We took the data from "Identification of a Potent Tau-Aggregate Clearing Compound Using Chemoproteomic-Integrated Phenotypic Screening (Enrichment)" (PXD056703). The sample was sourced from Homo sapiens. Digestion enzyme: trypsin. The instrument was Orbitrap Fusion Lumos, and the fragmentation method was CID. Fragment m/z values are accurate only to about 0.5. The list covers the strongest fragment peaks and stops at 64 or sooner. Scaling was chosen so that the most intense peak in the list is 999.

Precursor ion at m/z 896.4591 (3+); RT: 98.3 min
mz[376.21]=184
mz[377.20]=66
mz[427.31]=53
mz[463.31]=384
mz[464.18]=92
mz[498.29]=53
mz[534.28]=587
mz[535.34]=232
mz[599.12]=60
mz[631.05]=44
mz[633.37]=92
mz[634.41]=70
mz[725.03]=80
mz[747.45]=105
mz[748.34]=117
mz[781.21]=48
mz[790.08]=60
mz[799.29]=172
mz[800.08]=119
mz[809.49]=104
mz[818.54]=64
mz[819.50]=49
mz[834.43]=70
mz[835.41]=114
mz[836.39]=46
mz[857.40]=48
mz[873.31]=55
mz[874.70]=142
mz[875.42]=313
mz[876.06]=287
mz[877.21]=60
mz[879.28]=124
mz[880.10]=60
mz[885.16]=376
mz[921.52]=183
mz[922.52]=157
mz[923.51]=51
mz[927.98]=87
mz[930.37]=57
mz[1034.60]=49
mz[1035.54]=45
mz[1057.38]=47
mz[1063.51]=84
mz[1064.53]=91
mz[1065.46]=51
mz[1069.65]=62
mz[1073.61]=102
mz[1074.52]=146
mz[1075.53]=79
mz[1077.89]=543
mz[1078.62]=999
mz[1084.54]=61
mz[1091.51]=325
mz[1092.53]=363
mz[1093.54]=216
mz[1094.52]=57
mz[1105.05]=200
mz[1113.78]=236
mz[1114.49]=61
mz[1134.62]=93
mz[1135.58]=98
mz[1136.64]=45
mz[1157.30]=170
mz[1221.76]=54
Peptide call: MSGDLSSNVTVSVTSSTISSNVASK[TMT6plex], very likely
Calculated monoisotopic mass: 2686.3534 Da | Precursor mass error: +0.8 ppm | Explained intensity: 43% | Bond coverage: 11 of 24 | Protein: Keratin, type II cytoskeletal 2 epidermal (KRT2, P35908) | Taxon: Homo sapiens | Neutral mass: 2686.355 Da | Order not fixed by the main ion series: M1-L5, S6-V11, S12-S16
Identified fragments: y1 at 376.21 | y1 M+1 at 377.20 | y2 at 463.31 | y2 M+1 at 464.18 | y3 at 534.28 | y3 M+1 at 535.34 | y4 at 633.37 | y5 at 747.45 | y14^2 at 799.29 | b17-H2O^2 at 818.54 | y6 at 834.43 | b9-H2O at 873.31 | y7 at 921.52 | y8 at 1034.60 | a11 at 1063.51 | b11-NH3 at 1074.52 | b11-NH3 M+1 at 1075.53 | b22^2 at 1077.89 | b11 at 1091.51 | y20^2 at 1092.53 | y9 at 1135.58 | y9 M+1 at 1136.64